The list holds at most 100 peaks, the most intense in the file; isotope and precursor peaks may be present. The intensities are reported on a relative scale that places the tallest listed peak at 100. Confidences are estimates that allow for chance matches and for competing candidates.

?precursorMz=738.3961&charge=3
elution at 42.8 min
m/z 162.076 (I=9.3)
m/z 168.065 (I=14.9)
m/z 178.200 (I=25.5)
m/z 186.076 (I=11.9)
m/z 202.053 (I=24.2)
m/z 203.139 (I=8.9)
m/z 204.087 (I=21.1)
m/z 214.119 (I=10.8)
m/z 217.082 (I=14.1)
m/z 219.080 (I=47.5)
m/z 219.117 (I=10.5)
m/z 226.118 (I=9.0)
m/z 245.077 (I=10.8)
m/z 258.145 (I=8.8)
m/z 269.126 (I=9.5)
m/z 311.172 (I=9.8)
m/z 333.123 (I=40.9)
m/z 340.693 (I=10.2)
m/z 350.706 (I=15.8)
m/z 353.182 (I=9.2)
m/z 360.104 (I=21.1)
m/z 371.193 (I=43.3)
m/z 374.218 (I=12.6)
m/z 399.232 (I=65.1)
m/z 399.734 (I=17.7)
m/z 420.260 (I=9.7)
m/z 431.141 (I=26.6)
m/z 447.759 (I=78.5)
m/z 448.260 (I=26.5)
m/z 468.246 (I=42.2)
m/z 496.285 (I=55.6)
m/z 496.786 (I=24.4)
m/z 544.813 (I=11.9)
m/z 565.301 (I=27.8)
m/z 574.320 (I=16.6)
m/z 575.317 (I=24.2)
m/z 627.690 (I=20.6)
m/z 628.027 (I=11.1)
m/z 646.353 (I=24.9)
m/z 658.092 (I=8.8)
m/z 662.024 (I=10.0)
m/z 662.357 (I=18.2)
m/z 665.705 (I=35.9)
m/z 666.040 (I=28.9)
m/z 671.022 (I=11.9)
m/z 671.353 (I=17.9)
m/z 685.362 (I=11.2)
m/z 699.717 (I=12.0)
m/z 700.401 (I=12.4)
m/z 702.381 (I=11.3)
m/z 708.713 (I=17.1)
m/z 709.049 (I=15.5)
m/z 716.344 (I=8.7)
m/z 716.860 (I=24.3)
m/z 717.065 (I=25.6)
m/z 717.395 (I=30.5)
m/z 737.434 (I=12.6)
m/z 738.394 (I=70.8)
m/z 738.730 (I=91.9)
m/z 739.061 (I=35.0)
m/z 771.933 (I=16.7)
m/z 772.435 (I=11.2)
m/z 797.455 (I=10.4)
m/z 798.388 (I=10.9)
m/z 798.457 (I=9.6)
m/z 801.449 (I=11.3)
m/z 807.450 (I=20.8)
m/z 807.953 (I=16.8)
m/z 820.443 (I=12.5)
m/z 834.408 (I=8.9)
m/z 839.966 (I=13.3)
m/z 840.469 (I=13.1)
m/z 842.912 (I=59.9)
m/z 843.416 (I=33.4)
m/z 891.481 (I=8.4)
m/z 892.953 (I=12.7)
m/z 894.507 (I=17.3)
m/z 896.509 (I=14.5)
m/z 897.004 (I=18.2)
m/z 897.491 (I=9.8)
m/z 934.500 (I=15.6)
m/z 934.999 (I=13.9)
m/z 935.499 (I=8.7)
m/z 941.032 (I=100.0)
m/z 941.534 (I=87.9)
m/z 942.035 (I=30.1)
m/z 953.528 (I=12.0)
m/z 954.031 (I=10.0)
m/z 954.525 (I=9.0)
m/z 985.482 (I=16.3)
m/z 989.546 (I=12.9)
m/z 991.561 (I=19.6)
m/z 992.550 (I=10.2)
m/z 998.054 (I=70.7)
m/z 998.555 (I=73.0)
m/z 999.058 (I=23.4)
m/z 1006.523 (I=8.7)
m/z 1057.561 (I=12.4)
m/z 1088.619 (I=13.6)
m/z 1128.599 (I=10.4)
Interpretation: AM[Oxidation]NPVAAAKSKAGQAVQGAKDLA
Confidence in the match: confident
Other possibilities: none in contention
Modified residues: oxidation on M2; Calculated mass: 2212.1634 Da; Mass error: +1.4 ppm; Bonds covered: 11 of 22; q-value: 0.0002; Protein match: Uncharacterized protein (LOC112291085, A9RXR2); Taxon: Physcomitrium patens
Ion assignments: 203.139 = y2, 214.119 = int AAA, 219.080 = b2, 269.126 = b3-CH4SO, 311.172 = int NPV, 333.123 = b3, 574.320 = y6, 627.690 = y20+++, 628.027 = y20+++ iso1, 665.705 = y21+++, 666.040 = y21+++ iso1, 671.353 = b14++, 685.362 = y7-NH3, 702.381 = y7, 717.065 = p-CH4SO+++, 717.395 = p-CH4SO+++ iso1, 738.394 = p+++, 738.730 = p+++ iso1, 739.061 = p+++ iso2, 771.933 = y16++, 772.435 = y16++ iso1, 801.449 = y8, 807.450 = y17++, 807.953 = y17++ iso1, 820.443 = b17++, 941.032 = y20++, 941.534 = y20++ iso1, 942.035 = y20++ iso2, 989.546 = y21-NH3++, 998.054 = y21++, 998.555 = y21++ iso1, 999.058 = y21++ iso2, 1057.561 = y11, 1128.599 = y12

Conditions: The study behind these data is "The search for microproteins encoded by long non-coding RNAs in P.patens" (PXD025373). Source species: Physcomitrium patens. The sample: material: gametophore; extract: endogenous peptides. The analysis was done without digesting the sample with a protease. Measured on Q Exactive HF (HCD).